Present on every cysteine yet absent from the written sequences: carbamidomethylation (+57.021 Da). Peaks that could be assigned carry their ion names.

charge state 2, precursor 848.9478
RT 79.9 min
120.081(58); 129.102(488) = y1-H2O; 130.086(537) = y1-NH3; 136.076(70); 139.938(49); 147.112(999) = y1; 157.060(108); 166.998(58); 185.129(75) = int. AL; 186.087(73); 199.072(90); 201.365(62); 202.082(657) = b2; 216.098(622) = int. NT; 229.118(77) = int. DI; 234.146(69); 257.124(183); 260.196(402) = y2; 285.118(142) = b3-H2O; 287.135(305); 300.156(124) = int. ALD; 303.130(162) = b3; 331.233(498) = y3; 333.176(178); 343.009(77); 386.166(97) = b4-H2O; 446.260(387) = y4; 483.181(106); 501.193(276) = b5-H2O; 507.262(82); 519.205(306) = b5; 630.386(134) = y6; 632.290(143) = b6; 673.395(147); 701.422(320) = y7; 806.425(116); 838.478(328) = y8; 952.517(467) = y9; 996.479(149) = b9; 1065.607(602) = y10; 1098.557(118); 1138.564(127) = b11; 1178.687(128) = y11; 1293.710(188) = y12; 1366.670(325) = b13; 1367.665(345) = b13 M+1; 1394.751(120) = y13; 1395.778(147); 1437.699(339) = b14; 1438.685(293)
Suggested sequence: SNTTDILNHAALDAIK, 99%
Modified residues: none; Monoisotopic mass: 1695.8792 Da; Bond coverage: 14 of 15

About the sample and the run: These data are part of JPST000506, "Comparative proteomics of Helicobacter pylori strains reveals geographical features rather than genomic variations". Experimental condition: organism: Helicobacter pylori. Proteins were cut into peptides with trypsin.